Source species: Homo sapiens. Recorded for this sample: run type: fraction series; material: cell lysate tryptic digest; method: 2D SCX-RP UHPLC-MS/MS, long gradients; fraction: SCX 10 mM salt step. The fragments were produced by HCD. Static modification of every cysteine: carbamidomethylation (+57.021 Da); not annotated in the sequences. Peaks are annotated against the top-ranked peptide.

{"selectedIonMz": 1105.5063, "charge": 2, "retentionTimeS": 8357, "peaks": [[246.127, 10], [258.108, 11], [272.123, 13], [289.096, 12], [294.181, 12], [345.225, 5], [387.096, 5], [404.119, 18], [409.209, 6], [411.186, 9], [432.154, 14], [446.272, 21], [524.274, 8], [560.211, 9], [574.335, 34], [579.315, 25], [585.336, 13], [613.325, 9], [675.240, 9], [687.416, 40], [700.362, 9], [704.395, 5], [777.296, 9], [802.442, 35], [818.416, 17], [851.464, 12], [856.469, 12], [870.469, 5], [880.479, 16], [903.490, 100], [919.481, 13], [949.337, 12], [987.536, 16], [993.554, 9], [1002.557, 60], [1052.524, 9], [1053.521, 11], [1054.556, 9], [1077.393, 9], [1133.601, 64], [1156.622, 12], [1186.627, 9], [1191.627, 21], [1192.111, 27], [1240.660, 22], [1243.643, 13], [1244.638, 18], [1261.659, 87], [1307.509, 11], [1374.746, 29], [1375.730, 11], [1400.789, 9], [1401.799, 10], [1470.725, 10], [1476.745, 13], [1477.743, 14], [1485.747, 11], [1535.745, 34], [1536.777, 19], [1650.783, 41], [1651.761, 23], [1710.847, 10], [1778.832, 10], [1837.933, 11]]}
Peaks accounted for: 345.225: y3, 446.272: y4, 574.335: y5, 687.416: y6, 802.442: y7, 903.490: y8, 1002.557: y9, 1133.601: y10, 1375.730: y12, 1535.745: y13, 1650.783: y14, 1778.832: y15, 272.123: b3, 432.154: b4, 560.211: b5, 675.240: b6, 1077.393: b9, 1307.509: b11, 1244.638: y11-H2O, 289.096: int CQ
Peptide call: GDVCQDCIQ(+0.98)MVTDIQTAVR (likely, 80%) or GDVCQDCIQMVTDIQTAVR via the M+1 peak (long shot, 10%) or GDVCQ(+0.98)DCIQMVTDIQTAVR (long shot, 10%)
Protein: Prosaposin (PSAP, P07602); Position in protein: 195-213; Observed mass: 2208.998 Da
Likely interfering peptide: FAEDNFNNTYISTIGIDFK (2+), giving 294.181: y2, 409.209: y3, 579.315: y5, 880.479: y8, 1156.622: y10